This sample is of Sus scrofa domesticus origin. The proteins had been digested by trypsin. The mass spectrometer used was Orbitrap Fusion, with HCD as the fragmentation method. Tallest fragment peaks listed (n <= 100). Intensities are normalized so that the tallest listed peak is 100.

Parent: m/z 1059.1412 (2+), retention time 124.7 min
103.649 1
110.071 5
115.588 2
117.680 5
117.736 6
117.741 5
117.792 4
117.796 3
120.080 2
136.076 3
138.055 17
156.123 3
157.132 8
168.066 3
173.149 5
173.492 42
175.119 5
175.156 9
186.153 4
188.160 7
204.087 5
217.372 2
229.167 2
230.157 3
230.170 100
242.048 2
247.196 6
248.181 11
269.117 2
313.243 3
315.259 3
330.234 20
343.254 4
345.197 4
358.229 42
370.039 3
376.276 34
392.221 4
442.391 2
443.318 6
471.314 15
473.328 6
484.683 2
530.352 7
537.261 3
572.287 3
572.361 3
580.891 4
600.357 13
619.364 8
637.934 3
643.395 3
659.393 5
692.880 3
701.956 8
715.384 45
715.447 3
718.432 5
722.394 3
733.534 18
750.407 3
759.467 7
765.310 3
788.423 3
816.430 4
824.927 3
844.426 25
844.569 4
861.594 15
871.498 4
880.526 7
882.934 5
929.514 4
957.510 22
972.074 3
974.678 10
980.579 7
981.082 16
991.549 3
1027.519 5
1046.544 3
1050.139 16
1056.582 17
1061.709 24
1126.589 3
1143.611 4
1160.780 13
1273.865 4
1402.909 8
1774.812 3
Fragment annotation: {"y1": 376.276, "y2": 733.534, "y3": 861.594, "y4": 974.678, "y5": 1061.709, "y6": 1160.780, "y6++": 580.891, "y7": 1273.865, "y8": 1402.909, "y8++": 701.956, "y9++": 759.467, "y11++": 880.526, "b1": 358.229, "b2": 471.314, "b3": 600.357, "b4": 715.384, "b5": 844.426, "b6": 957.510, "b7": 1056.582, "b8": 1143.611, "y3-NH3": 844.569, "b8-NH3": 1126.589, "a1": 330.234, "a2": 443.318, "a3": 572.361, "a5": 816.430, "a6": 929.514, "p-H2O++": 1050.139, "intact tag": 230.170}
Match: (+229.16)-QLEDELVSLQK(+229.16)K(+229.16)
Confidence in the match: confident, 99%
Backbone bonds with an ion: 11 of 11
Neutral mass: 2116.268 Da